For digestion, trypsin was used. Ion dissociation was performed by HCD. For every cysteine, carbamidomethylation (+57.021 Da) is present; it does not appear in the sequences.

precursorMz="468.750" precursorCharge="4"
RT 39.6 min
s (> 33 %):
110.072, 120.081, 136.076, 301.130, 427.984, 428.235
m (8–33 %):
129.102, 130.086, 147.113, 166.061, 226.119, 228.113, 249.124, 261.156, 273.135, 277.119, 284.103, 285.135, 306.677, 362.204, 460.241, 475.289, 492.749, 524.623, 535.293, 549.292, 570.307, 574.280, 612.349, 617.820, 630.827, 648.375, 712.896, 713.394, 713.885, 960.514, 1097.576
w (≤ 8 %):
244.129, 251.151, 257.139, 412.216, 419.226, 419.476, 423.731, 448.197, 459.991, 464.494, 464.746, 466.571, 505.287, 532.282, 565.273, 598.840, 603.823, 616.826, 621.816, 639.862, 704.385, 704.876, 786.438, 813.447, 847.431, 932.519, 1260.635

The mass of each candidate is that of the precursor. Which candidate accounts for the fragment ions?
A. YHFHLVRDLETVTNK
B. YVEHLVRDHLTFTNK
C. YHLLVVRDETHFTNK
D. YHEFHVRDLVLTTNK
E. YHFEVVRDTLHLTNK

E, which is YHFEVVRDTLHLTNK. Ion matches (b and y): 10 for A, 4 for B, 8 for C, 8 for D and 18 for E.

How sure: 99%
Peaks accounted for: imm(H) 110.072, imm(F) 120.081, y1-H2O 129.102, y1-NH3 130.086, imm(Y) 136.076, y1 147.113, y2-NH3 244.129, FE-CO internal 249.124, LH internal 251.151, HF-CO internal 257.139, y2 261.156, a2 273.135, FE internal 277.119, HF internal 285.135, b2 301.130, y5(2+) 306.677, y3 362.204, y14(4+) 427.984, y14(4+) iso1 428.235, b3 448.197, p-NH3(4+) 464.494, p-NH3(4+) iso1 464.746, b11(3+) 466.571, y4 475.289, y13(3+) 524.623, b9-H2O(2+) 565.273, y14(3+) 570.307, b9(2+) 574.280, y10(2+) 598.840, y5 612.349, b10-H2O(2+) 621.816, b10(2+) 630.827, y11-NH3(2+) 639.862, y11(2+) 648.375, y12-NH3(2+) 704.385, y12(2+) 712.896, y12(2+) iso1 713.394, y13(2+) 786.438, b10 1260.635